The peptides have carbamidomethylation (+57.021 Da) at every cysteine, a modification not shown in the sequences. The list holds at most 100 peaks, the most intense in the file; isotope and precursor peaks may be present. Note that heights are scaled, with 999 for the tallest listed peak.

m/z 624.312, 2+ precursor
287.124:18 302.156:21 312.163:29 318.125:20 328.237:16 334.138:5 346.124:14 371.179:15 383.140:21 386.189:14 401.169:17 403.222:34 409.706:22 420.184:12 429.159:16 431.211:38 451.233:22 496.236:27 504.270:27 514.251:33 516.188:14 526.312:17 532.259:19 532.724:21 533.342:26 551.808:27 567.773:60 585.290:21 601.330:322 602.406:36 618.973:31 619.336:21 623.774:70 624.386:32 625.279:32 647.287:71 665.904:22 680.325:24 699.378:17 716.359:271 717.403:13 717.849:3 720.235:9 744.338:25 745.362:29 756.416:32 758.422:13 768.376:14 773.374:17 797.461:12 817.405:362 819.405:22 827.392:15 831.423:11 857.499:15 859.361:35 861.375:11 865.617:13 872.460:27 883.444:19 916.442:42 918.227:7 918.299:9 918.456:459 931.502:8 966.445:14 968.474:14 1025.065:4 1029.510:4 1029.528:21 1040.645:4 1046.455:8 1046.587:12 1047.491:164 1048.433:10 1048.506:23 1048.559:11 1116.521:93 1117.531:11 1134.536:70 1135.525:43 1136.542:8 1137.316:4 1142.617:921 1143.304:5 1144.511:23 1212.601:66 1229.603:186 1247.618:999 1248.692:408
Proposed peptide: LSETTDPDK[hydroxyisobutyryl]R
Assignment confidence: 0.90
PTMs: hydroxyisobutyrylation on K9
Elemental formula: C51H86N14O22
Theoretical neutral mass: 1246.6041 Da
Intensity explained: 35%
Cleavages seen: 8 of 9
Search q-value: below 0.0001
Order taken from the database: K9-R10
Assigned peaks: 429.159 [internal TDPD]; 431.211 [b4]; 504.270 [y3]; 514.251 [b5-H2O]; 532.259 [b5]; 567.773 [y9^2]; 601.330 [y4]; 647.287 [b6]; 716.359 [y5]; 744.338 [b7]; 817.405 [y6]; 859.361 [b8]; 918.456 [y7]; 1047.491 [y8]; 1116.521 [y9-H2O]; 1117.531 [y9-H2O isotope]; 1134.536 [y9]

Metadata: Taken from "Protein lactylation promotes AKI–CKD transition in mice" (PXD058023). Sample species: Mus musculus. Recorded for this sample: material: kidney. Proteins were subjected to digestion with trypsin. Instrument = timsTOF Pro. These are deconvoluted peaks, so an ion of higher charge, the precursor included, can appear at its 1+ m/z.